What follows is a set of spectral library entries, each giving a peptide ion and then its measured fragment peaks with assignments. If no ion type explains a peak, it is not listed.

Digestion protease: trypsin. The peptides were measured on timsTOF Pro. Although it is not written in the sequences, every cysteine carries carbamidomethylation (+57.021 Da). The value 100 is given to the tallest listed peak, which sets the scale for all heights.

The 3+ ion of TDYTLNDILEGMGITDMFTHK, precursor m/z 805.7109
343.158 (17%) <int. LND>
380.145 (16%) <b3>
385.220 (12%) <y3>
444.207 (16%) <int. TLND>
456.244 (8%) <int. LNDI>
463.181 (37%) <b4-H2O>
481.191 (40%) <b4>
525.256 (20%) <y9++>
532.286 (11%) <y4>
566.277 (15%) <a5>
576.263 (25%) <b5-H2O>
594.274 (12%) <b5>
619.288 (8%) <y11++>
619.793 (10%) <y11++ isotope>
663.327 (27%) <y5>
683.809 (29%) <y12++>
708.319 (10%) <b6>
778.353 (34%) <y6>
796.899 (8%) <y14++>
823.346 (32%) <b7>
879.401 (100%) <y7>
918.421 (14%) <b8-H2O>
936.435 (20%) <b8>
958.954 (8%) <y17-H2O++>
992.483 (30%) <y8>
1049.507 (69%) <b9>
1235.579 (15%) <b11>
1237.564 (40%) <y11>
1366.613 (24%) <b12>
1367.612 (25%) <b12 isotope>
1479.691 (52%) <y13>
1707.803 (35%) <y15>
1821.846 (83%) <y16>
1934.928 (67%) <y17>
2017.966 (13%) <y18-H2O>
2035.972 (95%) <y18>
2182.030 (17%) <y19-NH3>
2199.039 (82%) <y19>
2314.067 (14%) <y20>
Estimated confidence: almost certain

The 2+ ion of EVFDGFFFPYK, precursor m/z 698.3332
310.177 (15%) <y2>
320.123 (27%) <int. FDG>
407.228 (100%) <y3>
467.190 (14%) <int. FDGF>
473.205 (12%) <b4-H2O>
554.296 (52%) <y4>
677.288 (10%) <b6-H2O>
695.299 (7%) <b6>
701.365 (36%) <y5>
848.432 (10%) <y6>
905.455 (84%) <y7>
1020.481 (70%) <y8>
1167.548 (54%) <y9>
Estimated confidence: almost certain